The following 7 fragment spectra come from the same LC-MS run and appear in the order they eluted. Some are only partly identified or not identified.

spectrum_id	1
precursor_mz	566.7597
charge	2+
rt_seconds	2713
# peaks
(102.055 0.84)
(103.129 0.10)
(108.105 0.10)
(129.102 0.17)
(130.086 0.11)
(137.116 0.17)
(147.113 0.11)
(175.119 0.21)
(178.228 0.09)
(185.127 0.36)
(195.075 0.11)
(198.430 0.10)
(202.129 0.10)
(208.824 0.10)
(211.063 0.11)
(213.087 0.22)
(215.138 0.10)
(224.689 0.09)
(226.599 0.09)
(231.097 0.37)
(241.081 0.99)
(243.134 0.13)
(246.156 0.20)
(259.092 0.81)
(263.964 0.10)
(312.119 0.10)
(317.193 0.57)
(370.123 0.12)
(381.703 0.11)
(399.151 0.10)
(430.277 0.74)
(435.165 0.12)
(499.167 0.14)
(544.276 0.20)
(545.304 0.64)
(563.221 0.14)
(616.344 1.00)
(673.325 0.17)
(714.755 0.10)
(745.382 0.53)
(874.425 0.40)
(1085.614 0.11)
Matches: {"EQ[Deamidated]EEADIAAR": "high, 99%"}
Modifications: deamidation on Q2
Calculated monoisotopic mass: 1131.5044 Da
Mass error: +0.4 ppm
Explained intensity: 71%
Fragment matches: 102.055 a1; 175.119 y1; 185.127 int IA; 231.097 a2; 241.081 b2-H2O; 246.156 y2; 259.092 b2; 317.193 y3; 370.123 b3-H2O; 430.277 y4; 499.167 b4-H2O; 545.304 y5; 616.344 y6; 745.382 y7; 874.425 y8

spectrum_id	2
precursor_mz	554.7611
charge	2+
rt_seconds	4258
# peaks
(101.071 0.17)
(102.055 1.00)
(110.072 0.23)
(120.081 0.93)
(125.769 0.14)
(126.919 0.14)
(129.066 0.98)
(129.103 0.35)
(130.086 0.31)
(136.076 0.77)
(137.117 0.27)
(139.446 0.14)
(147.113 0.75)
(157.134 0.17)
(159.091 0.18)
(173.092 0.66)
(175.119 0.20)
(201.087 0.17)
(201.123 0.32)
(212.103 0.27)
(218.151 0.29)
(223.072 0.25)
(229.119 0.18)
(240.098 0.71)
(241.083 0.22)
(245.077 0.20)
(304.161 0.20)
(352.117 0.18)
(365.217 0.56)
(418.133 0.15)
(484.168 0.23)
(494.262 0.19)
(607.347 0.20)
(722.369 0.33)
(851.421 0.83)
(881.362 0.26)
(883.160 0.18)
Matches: {"EQQ[Deamidated]DLEFAK": "high, 98%"}
Modifications: deamidation on Q3
Calculated monoisotopic mass: 1107.5084 Da
Mass error: -0.7 ppm
Explained intensity: 58%
Fragment matches: 101.071 Imm-Q; 102.055 a1; 120.081 Imm-F; 129.103 y1-H2O; 130.086 y1-NH3; 147.113 y1; 201.123 y2-NH3; 218.151 y2; 229.119 int DL; 240.098 b2-H2O; 241.083 b2-NH3; 245.077 int Q[Deamidated]D; 365.217 y3; 484.168 b4-H2O; 494.262 y4; 607.347 y5; 722.369 y6; 851.421 y7

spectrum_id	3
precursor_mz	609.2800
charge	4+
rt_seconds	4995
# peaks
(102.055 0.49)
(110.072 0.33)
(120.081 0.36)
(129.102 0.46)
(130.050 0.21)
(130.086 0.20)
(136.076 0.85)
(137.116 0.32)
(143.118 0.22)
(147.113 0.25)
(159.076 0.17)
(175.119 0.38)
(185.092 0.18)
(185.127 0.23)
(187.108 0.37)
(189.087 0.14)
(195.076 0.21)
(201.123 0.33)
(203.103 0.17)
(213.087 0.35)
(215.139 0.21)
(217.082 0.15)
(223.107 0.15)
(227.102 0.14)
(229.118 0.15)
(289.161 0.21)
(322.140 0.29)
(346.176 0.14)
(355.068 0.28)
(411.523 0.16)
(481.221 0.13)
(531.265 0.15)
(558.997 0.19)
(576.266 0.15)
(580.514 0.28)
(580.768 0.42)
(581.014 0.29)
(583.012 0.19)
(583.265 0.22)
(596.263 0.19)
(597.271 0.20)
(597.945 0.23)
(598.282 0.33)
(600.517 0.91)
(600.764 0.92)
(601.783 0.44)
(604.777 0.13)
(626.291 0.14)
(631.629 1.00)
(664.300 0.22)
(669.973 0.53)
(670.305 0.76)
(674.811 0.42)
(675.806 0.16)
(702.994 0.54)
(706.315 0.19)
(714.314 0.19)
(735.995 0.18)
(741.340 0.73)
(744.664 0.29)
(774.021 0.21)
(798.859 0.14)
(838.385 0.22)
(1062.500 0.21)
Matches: {"NPDVDTSFLPDRDREEEENR at M+1": "low, 45%", "KKESNDKPEIEDVGSDEEEEK": "very low, 20%"}
Fragment matches under the best match: 102.055 Imm-E; 120.081 Imm-F; 175.119 y1; 195.076 b2-NH3; 289.161 y2; 411.523 y9³⁺; 481.221 y7²⁺; 580.514 y19⁴⁺; 580.768 y19⁴⁺ M+1; 581.014 y19⁴⁺ M+2; 597.945 y14³⁺; 598.282 y14³⁺ M+1; 604.777 p-NH3⁴⁺; 631.629 y15³⁺; 669.973 y16³⁺; 670.305 y16³⁺ M+1; 702.994 y17³⁺; 714.314 y11-NH3²⁺; 741.340 y18³⁺

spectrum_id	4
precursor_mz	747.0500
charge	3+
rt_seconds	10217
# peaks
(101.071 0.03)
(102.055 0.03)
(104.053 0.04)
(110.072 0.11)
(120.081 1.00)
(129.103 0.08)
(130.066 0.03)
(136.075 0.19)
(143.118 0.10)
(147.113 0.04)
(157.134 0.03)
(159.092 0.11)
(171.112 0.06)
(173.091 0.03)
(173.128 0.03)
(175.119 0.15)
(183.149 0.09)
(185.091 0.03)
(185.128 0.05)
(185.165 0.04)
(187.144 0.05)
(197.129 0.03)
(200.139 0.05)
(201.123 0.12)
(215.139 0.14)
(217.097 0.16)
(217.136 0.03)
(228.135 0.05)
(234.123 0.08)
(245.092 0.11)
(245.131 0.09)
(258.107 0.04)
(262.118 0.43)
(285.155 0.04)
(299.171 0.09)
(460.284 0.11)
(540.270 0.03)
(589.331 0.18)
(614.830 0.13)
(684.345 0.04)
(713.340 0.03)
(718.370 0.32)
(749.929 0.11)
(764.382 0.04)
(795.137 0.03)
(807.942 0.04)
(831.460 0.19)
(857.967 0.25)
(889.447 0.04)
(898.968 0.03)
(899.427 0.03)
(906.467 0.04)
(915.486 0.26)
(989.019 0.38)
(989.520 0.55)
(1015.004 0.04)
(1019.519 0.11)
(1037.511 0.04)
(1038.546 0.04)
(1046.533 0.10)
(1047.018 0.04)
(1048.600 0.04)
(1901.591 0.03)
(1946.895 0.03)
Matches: {"FNFDTDRPLLSTLEESVVR at M+1": "fairly high, 90%"}
Modifications: none
Calculated monoisotopic mass: 2237.1328 Da
Explained intensity: 66%
Fragment matches: 102.055 Imm-E; 120.081 Imm-F; 173.128 int LS-CO; 175.119 y1; 187.144 int TL-CO; 197.129 int TL-H2O; 201.123 int LS; 215.139 int TL; 234.123 a2; 245.092 b2-NH3; 262.118 b2; 460.284 y4; 589.331 y5; 718.370 y6; 749.929 y13²⁺; 831.460 y7; 857.967 y15²⁺; 906.467 y16-H2O²⁺; 915.486 y16²⁺; 989.019 y17²⁺; 989.520 y17²⁺ M+1; 1019.519 y9; 1037.511 y18-NH3²⁺

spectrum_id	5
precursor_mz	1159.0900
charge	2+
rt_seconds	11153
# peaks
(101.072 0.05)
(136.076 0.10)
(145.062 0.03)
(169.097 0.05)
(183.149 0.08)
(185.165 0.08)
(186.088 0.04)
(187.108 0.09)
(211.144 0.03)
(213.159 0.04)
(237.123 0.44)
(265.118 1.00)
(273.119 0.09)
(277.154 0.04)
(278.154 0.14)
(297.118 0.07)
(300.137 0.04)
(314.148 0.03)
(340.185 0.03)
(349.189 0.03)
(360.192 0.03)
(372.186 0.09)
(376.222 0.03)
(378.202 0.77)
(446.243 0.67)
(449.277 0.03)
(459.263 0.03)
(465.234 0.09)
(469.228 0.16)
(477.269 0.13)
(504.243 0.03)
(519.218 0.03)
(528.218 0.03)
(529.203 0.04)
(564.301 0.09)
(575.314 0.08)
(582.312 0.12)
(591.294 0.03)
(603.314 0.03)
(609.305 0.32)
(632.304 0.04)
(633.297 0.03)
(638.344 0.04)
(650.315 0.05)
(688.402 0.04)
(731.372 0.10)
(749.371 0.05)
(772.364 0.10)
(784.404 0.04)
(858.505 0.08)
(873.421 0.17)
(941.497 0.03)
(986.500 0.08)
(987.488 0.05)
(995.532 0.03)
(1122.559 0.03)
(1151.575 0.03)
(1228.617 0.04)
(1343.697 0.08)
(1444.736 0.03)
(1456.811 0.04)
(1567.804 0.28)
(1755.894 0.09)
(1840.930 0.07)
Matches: {"TYLVSGQPLEEIITYYPAMK at M+1": "fairly high, 90%"}
Modifications: none
Calculated monoisotopic mass: 2315.1759 Da
Explained intensity: 83%
Fragment matches: 101.072 Imm-Q; 136.076 Imm-Y; 145.062 int SG; 169.097 int PA; 183.149 int PL-CO; 185.165 int LV-CO; 186.088 int GQ; 187.108 int VS; 211.144 int PL; 213.159 int LV; 237.123 a2; 265.118 b2; 273.119 int SGQ; 277.154 int YL; 278.154 y2; 300.137 int PAM; 340.185 int PLE; 349.189 y3; 360.192 b3-H2O; 372.186 int VSGQ; 376.222 int YLV; 378.202 b3; 446.243 y4; 449.277 a4; 459.263 b4-H2O; 469.228 int PLEE; 477.269 b4; 564.301 b5; 582.312 int PLEEI; 603.314 b6-H2O; 609.305 y5; 731.372 b7-H2O; 749.371 b7; 772.364 y6; 784.404 y13²⁺; 873.421 y7; 941.497 b9-H2O; 986.500 y8; 1228.617 y10; 1567.804 y13

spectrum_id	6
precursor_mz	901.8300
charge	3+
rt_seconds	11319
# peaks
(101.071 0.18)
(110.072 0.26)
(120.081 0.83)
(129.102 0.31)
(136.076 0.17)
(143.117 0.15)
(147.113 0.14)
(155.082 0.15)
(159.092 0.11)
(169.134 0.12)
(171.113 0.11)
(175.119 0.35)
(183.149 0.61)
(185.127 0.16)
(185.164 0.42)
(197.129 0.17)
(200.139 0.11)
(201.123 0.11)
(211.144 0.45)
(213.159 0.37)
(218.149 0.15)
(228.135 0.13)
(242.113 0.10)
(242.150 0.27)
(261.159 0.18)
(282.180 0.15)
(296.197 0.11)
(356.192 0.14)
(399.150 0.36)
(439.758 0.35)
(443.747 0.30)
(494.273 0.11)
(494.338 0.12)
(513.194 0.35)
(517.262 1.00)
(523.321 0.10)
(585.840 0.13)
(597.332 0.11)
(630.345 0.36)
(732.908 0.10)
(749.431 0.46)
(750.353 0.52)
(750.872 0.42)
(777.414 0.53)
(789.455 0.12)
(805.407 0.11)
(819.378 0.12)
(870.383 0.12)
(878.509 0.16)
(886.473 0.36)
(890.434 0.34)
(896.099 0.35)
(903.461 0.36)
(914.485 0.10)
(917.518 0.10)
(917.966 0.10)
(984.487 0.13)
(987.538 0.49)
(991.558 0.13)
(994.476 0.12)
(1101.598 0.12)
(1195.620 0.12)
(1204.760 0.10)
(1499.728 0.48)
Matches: {"IVPIAIQLNQIPGDENPIFLPSDAK at M+1": "medium, 80%"}
Fragment matches: 101.071 Imm-Q; 120.081 Imm-F; 129.102 y1-H2O; 147.113 y1; 185.164 a2; 200.139 y2-H2O; 201.123 y2-NH3; 213.159 b2; 218.149 y2; 282.180 int PIA; 356.192 int QLN; 399.150 int PGDE; 494.273 y9²⁺; 494.338 b5; 513.194 int PGDEN; 517.262 y5; 523.321 int PIAIQ; 630.345 y6; 777.414 y7; 987.538 y9; 1101.598 y10; 1499.728 y14

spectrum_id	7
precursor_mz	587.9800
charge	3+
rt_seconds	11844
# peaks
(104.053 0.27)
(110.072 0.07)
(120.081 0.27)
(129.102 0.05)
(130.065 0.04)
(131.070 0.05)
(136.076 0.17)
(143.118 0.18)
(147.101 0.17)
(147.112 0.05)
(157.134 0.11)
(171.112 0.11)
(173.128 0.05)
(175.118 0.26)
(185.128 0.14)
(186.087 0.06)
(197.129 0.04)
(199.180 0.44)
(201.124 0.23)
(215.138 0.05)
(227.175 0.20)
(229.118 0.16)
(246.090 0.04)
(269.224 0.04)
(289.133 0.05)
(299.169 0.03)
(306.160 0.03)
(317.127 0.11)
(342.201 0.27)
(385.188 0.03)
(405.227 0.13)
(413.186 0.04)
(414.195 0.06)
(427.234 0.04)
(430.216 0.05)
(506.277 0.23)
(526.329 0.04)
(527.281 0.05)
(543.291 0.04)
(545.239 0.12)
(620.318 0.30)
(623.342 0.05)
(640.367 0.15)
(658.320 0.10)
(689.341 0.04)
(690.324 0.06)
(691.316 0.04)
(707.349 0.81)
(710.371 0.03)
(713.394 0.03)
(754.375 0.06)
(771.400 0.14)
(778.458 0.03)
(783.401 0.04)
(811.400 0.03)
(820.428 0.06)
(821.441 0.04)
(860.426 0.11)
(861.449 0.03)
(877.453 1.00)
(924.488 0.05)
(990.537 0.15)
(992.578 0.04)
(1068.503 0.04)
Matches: {"ILDIANMLGLSNTVMR at M+1": "fairly high, 85%", "ILDIAN[Deamidated]MLGLSNTVMR": "very low, 5%"}
Deamidation and a 13C precursor both add about 1 Da.
Modifications: none
Calculated monoisotopic mass: 1759.9325 Da
Explained intensity: 78%
Fragment matches under the best match: 104.053 Imm-M; 143.118 int LG-CO; 157.134 int IA-CO; 171.112 int LG; 173.128 int LS-CO; 175.118 y1; 185.128 int IA; 186.087 int AN; 199.180 a2; 201.124 int LS; 227.175 b2; 229.118 int LD; 246.090 int NM; 289.133 y2-NH3; 299.169 int IAN; 306.160 y2; 317.127 int ANM; 342.201 b3; 405.227 y3; 414.195 int DIAN; 506.277 y4; 526.329 b5; 620.318 y5; 623.342 b6-NH3; 640.367 b6; 689.341 y6-H2O; 690.324 y6-NH3; 707.349 y6; 710.371 y13²⁺; 754.375 b7-NH3; 771.400 b7; 820.428 y7; 860.426 y8-NH3; 877.453 y8; 924.488 b9-NH3; 990.537 y9

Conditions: The sample is from Homo sapiens. Recorded for this sample: material: prostate tissue, FFPE radical prostatectomy; method: Super-SILAC spike-in standard, Q Exactive; extract: whole cell protein extract, FASP digest, SAX fractionation. The peptides result from digestion with trypsin. Fragmentation by HCD.